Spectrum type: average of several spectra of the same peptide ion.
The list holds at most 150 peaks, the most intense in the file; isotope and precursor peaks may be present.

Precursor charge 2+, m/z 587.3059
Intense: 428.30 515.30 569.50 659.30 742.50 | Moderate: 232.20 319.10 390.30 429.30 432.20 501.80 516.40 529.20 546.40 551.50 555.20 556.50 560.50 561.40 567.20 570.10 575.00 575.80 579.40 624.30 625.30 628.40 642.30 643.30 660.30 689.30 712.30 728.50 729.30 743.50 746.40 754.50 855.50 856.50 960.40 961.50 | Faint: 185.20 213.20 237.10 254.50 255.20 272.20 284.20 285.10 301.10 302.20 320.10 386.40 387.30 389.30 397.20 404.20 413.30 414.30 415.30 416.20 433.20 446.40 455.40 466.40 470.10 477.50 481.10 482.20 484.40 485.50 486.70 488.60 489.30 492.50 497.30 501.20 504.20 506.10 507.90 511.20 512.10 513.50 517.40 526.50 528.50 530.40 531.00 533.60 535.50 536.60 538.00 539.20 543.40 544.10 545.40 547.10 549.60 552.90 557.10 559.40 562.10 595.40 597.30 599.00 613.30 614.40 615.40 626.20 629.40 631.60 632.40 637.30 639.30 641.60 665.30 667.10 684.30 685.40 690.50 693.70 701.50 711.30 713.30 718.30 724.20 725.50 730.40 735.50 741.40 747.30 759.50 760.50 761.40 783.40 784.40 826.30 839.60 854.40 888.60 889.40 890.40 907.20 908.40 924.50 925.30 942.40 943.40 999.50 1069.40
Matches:
  NGM(+15.99)INISPVGR [0.99]
Protein match: Phosphomannomutase (pmm1, Q9UTJ2)
Residues: 134-144
Order not fixed by the main ion series: N1-M3, P8-V9, G10-R11
Fragment assignments: 515.30 (y5), 428.30 (y4), 742.50 (y7), 659.30 (b6), 855.50 (y8), 642.30 (b6-NH3), 628.40 (y6), 319.10 (b3), 516.40 (y5 13C), 746.40 (b7), 729.30 (b7-NH3), 743.50 (y7 13C), 856.50 (y8 13C), 432.20 (b4), 660.30 (b6 13C), 529.20 (b5-NH3), 429.30 (y4 13C), 232.20 (y2), 643.30 (b6-NH3 13C), 942.40 (b9), 747.30 (b7 13C), 629.40 (y6 13C), 730.40 (b7-NH3 13C), 404.20 (a4), 301.10 (b3-H2O), 943.40 (b9 13C), 433.20 (b4 13C)

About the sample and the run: The sample was taken from Schizosaccharomyces pombe. Fragmentation used: CID. Low-resolution MS/MS; allow 0.5 m/z on fragment masses.